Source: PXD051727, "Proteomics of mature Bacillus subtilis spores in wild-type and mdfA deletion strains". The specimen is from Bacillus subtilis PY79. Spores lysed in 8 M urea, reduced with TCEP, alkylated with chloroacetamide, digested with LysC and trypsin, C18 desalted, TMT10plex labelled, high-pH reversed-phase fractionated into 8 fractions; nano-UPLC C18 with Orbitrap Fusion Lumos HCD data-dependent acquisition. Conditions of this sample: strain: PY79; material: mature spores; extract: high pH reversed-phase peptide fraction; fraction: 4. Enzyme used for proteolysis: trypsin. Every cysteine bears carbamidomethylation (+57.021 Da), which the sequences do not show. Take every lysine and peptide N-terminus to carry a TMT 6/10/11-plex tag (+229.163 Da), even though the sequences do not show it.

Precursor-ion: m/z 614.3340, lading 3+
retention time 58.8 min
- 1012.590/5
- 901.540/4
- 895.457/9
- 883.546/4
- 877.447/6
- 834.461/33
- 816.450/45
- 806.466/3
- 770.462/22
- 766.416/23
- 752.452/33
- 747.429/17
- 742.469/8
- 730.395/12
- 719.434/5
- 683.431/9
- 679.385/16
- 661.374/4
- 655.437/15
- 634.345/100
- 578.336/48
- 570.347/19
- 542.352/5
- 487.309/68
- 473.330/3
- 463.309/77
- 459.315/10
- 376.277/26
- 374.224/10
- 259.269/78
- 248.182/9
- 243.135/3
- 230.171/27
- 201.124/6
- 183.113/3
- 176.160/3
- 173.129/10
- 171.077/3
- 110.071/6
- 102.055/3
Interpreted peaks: 376.277 is y1 +K; 463.309 is y2 +S; 374.224 is b2 +GS; 487.309 is b3 +L; 634.345 is b4 +M[+15.9949]; 747.429 is b5 +L; 834.461 is b6 +S; 661.374 is y4-NH3; 877.447 is y6-NH3; 570.347 is b4-CH4SO; 683.431 is b5-CH4SO; 770.462 is b6-CH4SO; 816.450 is b6-H2O; 883.546 is b7-CH4SO; 1012.590 is b8-CH4SO; 459.315 is a3; 719.434 is a5; 806.466 is a6; 173.129 is internal SL-CO; 183.113 is internal SL-H2O; 201.124 is internal SL; 243.135 is internal LE; 102.055 is E immonium; 230.171 is cleaved tag
Proposed sequence: GSLM[+15.9949]LSLESTNSK (90%)
Elemental formula: C72[13C]8H139N17[15N]2O27S
Intensity explained: 65%
Cleavages seen: 7 of 12
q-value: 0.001
Protein: Uncharacterized zinc protease YmxG (ymxG, Q04805)
Position in protein: 340-352
Protein's organism: Bacillus subtilis
Precursor neutral mass: 1839.980 Da
Stretches of unproven order: G1-S2, L7-N11